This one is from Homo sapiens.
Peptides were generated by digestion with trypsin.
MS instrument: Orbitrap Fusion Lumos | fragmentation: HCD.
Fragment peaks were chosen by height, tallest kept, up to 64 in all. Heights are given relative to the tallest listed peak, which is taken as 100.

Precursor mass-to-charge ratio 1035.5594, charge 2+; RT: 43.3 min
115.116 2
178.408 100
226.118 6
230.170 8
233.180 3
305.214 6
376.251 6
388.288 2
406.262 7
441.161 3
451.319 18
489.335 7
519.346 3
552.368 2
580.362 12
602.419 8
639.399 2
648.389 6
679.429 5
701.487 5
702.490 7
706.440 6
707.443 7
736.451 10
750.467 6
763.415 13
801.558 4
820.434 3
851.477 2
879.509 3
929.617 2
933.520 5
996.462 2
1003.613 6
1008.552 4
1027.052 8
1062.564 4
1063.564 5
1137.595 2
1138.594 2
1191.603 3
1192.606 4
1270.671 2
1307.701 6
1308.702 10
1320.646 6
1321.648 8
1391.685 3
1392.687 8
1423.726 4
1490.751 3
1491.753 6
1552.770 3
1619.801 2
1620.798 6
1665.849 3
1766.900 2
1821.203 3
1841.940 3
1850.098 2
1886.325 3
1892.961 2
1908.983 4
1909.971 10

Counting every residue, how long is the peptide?
Residues: 13.

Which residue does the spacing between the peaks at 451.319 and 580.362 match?
Difference 129.043, in line with glutamate (E) (residue mass 129.043).

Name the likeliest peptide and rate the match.
[TMTpro]-TLEDGLEEEAVEK[TMTpro] (confidence 99%)

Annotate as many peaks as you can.
y(1) at 451.319 | y(2) at 580.362 | y(3) at 679.429 | y(4) at 750.467 | y(5) at 879.509 | y(6) at 1008.552 | y(7) at 1137.595 | y(9) at 1307.701 | b(1) at 406.262 | b(2) at 519.346 | b(3) at 648.389 | b(4) at 763.415 | b(5) at 820.434 | b(6) at 933.520 | b(7) at 1062.564 | b(8) at 1191.603 | b(9) at 1320.646 | b(10) at 1391.685 | b(11) at 1490.751 | b(12) at 1619.801 | prec-NH3^2 at 1027.052 | cleaved tag at 305.214 | b(7) M+1 at 1063.564 | y(7) M+1 at 1138.594 | b(8) M+1 at 1192.606 | b(9) M+1 at 1321.648

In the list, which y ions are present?
y1, y2, y3, y4, y5, y6, y7 and y9.

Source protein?
Zinc phosphodiesterase ELAC protein 2 (ELAC2, Q9BQ52), residues 688 to 700.

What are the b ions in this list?
b1, b2, b3, b4, b5, b6, b7, b8, b9, b10, b11 and b12.